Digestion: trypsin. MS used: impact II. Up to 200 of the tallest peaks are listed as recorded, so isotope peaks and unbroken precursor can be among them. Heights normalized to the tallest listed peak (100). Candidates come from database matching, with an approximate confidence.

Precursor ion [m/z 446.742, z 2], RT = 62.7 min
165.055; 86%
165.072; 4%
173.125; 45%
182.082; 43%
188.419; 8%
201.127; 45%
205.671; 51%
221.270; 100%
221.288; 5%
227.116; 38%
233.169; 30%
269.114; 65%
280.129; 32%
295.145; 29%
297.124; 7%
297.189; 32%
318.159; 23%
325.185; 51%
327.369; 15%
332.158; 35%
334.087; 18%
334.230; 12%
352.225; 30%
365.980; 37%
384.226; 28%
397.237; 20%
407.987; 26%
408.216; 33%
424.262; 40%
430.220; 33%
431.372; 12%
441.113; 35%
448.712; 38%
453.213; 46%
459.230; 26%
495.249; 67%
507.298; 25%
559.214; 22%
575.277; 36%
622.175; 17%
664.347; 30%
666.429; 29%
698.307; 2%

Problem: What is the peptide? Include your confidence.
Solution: LSVPQVSY
Probability: 0.98

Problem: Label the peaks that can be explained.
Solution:
182.082,y1
201.127,b2
269.114,y2
397.237,b4
507.298,b5-H2O
575.277,y5-H2O

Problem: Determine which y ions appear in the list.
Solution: y1 and y2.